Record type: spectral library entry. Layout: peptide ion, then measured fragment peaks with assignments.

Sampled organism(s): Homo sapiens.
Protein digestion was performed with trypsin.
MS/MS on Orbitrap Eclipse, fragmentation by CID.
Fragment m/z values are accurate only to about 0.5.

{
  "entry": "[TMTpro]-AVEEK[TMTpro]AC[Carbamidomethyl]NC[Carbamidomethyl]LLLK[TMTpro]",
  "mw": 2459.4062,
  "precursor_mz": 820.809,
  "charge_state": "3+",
  "MZ": [451.3, 564.4, 583.6, 619.1, 677.5, 699.3, 708.4, 732.5, 733.5, 756.4, 764.4, 768.6, 769.6, 784.3, 785.2, 786.1, 789.3, 790.6, 791.5, 793.5, 794.4, 800.2, 801.0, 802.6, 803.5, 804.6, 805.5, 809.0, 812.3, 836.1, 864.7, 878.6, 892.7, 909.6, 929.2, 949.2, 950.2, 981.5, 993.8, 1002.7, 1005.8, 1017.8, 1042.4, 1043.2, 1078.8, 1116.3, 1137.7, 1141.9, 1142.9, 1143.9, 1144.9, 1150.5, 1151.4, 1152.4, 1153.4, 1154.3, 1224.7, 1480.9, 1481.8, 1482.9, 1483.9, 1484.9, 1485.9, 1486.9],
  "int": [167, 120, 43, 61, 134, 48, 58, 80, 80, 45, 87, 999, 68, 44, 44, 49, 150, 114, 47, 89, 50, 83, 42, 60, 180, 124, 47, 55, 78, 57, 43, 66, 175, 42, 61, 272, 97, 45, 64, 43, 188, 47, 56, 99, 59, 128, 110, 41, 46, 74, 101, 239, 324, 327, 601, 308, 62, 48, 42, 55, 60, 55, 71, 67],
  "ion": ["y1", "y2", "", "b6²⁺", "y3", "", "", "", "", "", "", "", "", "", "", "", "", "y4", "y4 13C", "", "", "", "", "", "", "", "", "", "", "b9²⁺", "y9²⁺", "", "b10²⁺", "", "y10²⁺", "b11²⁺", "", "", "y11²⁺", "", "b12²⁺", "", "", "y12²⁺", "", "", "a5", "", "", "", "", "", "", "", "", "", "y7", "", "", "", "", "", "", ""]
}
How sure: 99%